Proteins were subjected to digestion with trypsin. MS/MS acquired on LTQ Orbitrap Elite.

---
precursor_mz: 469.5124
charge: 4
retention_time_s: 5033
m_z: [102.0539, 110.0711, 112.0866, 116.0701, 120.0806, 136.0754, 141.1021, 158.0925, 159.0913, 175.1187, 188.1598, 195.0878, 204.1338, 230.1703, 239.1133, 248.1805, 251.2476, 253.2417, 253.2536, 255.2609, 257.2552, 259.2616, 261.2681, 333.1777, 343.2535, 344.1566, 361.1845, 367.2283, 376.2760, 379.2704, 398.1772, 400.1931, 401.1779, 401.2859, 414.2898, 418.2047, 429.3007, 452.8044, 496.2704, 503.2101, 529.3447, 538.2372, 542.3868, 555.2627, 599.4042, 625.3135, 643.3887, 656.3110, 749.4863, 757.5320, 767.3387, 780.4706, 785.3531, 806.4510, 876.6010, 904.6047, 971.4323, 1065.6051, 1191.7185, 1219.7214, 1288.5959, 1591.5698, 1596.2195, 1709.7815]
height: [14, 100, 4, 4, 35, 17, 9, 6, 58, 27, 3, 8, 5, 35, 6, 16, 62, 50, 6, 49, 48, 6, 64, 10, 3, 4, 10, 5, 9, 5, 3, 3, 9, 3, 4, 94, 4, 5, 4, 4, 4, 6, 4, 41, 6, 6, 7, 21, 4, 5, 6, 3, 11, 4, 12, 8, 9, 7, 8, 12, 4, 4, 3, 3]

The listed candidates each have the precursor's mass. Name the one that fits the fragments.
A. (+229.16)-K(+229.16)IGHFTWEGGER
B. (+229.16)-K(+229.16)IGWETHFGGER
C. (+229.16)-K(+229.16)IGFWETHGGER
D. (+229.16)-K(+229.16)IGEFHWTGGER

Answer C: (+229.16)-K(+229.16)IGFWETHGGER. Matches among the b and y ions: 6 for A, 6 for B, 13 for C and 6 for D.

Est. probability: 99%
Assignments:
- 102.0539: imm. E
- 110.0711: imm. H
- 112.0866: imm. R-NH3
- 120.0806: imm. F
- 158.0925: y1-NH3
- 159.0913: imm. W
- 175.1187: y1
- 195.0878: internal HG
- 230.1703: whole tag
- 239.1133: internal TH
- 344.1566: y3-NH3
- 361.1845: y3
- 379.2704: b3++
- 400.1931: y4-H2O
- 401.1779: y4-NH3
- 418.2047: y4
- 452.8044: b4++
- 538.2372: y5-NH3
- 555.2627: y5
- 656.3110: y6
- 757.5320: b3
- 767.3387: y7-H2O
- 785.3531: y7
- 876.6010: a4
- 904.6047: b4
- 971.4323: y8
- 1219.7214: b6
- 1288.5959: y11